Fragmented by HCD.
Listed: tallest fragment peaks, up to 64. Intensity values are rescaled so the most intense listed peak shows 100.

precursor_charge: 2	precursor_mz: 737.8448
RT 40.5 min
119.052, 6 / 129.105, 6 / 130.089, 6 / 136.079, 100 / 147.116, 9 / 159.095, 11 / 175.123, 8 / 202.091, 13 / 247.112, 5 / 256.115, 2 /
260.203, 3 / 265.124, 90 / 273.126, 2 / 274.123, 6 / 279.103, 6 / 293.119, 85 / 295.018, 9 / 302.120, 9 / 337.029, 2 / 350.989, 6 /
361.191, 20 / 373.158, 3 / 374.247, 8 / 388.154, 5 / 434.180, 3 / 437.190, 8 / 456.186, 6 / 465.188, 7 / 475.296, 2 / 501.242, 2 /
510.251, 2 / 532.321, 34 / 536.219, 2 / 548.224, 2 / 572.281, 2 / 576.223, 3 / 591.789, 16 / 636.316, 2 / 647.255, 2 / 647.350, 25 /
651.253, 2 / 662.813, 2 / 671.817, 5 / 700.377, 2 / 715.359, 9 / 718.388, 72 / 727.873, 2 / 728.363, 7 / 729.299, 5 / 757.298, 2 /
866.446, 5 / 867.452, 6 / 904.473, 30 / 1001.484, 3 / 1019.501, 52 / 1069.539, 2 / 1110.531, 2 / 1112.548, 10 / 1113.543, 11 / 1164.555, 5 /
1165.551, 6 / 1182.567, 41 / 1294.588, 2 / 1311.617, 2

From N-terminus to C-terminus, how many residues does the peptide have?
A total of 11 residues.

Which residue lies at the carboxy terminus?
That is lysine (K).

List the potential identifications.
YEYDWETN(deam)LIK [very high]

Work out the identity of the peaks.
130.089 y1-NH3; 136.079 imm. Y; 501.242 y8-H2O²⁺; 510.251 y8²⁺; 591.789 y9²⁺; 700.377 y6-H2O; 718.388 y6; 757.298 b5; 904.473 y7; 1001.484 y8-H2O; 1019.501 y8; 1164.555 y9-H2O; 1165.551 y9-NH3; 1182.567 y9; 1294.588 y10-NH3; 1311.617 y10